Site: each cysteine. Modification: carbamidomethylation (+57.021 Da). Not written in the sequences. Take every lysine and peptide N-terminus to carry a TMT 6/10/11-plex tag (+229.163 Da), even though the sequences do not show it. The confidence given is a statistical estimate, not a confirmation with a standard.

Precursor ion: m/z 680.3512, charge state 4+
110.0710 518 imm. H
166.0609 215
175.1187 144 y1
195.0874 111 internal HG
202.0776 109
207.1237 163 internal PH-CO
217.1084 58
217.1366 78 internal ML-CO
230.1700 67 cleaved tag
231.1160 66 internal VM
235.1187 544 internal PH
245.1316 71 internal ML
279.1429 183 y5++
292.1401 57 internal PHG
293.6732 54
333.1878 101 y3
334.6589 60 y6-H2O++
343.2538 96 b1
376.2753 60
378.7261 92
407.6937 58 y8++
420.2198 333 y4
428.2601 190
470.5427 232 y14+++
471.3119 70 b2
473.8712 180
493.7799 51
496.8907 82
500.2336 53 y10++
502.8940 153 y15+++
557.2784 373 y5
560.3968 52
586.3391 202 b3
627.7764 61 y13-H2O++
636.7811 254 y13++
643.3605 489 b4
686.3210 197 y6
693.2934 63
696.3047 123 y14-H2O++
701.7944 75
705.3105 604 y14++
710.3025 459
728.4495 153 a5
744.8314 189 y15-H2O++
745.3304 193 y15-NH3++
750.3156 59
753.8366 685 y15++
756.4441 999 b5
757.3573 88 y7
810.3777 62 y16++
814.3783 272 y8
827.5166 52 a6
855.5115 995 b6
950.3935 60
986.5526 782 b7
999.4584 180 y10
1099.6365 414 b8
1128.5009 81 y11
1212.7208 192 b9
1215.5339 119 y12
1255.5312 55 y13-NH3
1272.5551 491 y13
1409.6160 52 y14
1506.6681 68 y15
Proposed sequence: IQDGLVMLLPHGSEGQGAEHSSAR
Reliability: confident
Modifications: only the fixed ones | Molecular formula: C112[13C]4H189N34[15N]O38S | Calculated mass: 2717.3758 Da | Mass error: -0.0 ppm | Share of listed intensity explained: 86% | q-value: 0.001 | Neutral mass: 2717.376 Da | Order not fixed by the main ion series: G15-Q16, S22-A23

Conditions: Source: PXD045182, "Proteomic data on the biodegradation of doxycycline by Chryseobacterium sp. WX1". This one is from Chryseobacterium sp. P567. The digest was prepared with trypsin. Peptides were fragmented with HCD and the spectra were recorded on Orbitrap Exploris 480.